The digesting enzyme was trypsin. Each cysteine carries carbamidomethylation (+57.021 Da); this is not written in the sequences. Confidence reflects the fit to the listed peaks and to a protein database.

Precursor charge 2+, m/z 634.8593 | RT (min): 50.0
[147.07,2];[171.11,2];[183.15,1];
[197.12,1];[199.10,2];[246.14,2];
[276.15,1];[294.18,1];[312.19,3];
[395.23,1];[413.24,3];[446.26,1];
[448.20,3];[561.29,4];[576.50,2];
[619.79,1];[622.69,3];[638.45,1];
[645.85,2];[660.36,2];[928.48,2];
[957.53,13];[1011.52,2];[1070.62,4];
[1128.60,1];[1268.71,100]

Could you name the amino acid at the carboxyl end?
Lysine, written K.

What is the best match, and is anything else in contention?
TPITPVVIGDEK
Confidence: confident

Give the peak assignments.
171.11 = a2; 199.10 = b2; 276.15 = y2; 294.18 = b3-H2O; 312.19 = b3; 395.23 = b4-H2O; 413.24 = b4; 448.20 = y4; 561.29 = y5; 660.36 = y6; 957.53 = y9; 1070.62 = y10; 1268.71 = precursor

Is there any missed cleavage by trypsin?
Zero.

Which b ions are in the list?
b2, b3 and b4.